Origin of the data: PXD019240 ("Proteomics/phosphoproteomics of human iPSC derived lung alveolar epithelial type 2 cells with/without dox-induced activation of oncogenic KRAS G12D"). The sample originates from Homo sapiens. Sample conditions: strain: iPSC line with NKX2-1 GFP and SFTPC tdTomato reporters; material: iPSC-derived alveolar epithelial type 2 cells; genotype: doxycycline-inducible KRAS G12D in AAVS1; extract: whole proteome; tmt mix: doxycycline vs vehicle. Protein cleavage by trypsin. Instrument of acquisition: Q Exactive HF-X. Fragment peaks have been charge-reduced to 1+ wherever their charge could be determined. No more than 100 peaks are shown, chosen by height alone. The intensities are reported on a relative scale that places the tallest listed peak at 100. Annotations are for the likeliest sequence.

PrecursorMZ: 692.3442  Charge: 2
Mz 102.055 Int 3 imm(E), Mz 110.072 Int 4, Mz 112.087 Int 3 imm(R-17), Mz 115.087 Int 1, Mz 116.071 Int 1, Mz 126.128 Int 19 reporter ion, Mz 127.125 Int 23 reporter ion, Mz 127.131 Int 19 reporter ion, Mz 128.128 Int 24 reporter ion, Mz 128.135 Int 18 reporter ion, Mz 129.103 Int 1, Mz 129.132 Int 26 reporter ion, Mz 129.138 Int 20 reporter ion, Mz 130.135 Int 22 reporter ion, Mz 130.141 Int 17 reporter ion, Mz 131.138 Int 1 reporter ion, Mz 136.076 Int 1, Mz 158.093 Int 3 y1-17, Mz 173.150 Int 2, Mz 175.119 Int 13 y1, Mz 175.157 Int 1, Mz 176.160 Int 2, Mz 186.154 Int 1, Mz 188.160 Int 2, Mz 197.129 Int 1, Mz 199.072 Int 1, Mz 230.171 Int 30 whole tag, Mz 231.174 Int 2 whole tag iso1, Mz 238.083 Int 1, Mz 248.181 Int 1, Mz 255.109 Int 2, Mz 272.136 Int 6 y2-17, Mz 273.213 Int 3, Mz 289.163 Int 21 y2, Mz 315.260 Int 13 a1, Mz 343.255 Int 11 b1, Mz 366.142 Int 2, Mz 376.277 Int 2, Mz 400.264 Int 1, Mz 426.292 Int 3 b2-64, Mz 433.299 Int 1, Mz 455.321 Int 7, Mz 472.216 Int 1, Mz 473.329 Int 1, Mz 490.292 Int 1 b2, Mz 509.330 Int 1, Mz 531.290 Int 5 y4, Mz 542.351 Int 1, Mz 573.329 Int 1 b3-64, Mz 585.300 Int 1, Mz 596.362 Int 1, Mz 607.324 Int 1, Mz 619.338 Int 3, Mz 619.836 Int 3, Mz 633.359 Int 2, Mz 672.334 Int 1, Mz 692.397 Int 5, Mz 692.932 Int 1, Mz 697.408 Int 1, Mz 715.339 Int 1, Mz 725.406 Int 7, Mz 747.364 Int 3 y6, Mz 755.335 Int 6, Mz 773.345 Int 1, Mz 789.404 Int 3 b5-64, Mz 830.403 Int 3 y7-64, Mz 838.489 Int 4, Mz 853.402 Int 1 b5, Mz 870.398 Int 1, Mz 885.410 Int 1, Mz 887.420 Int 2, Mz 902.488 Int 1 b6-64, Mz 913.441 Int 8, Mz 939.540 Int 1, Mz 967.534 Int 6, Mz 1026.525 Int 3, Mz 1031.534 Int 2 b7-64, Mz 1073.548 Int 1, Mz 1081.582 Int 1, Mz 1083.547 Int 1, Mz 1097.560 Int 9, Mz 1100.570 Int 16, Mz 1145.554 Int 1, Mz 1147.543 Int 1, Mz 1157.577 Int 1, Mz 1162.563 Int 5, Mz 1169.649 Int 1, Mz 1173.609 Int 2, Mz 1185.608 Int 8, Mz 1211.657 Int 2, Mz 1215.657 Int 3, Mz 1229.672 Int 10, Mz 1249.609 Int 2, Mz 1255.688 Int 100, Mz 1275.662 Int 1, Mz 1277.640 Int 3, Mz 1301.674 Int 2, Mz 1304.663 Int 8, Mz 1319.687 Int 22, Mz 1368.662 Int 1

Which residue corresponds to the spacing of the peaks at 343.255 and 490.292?
Between the peaks lies a gap of 147.037, matching methionine (M) with oxidation, for which the residue mass is 147.035.

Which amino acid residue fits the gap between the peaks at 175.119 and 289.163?
Observed difference: 114.044. Matching residue: asparagine (N). Residue mass: 114.043.

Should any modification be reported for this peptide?
Yes, as follows: a TMT 6/10/11-plex tag on the N-terminus, oxidation on M2 and oxidation on M3.

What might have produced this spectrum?
(tmt)-LM(ox)M(ox)SELENR
How sure: very strong, 99%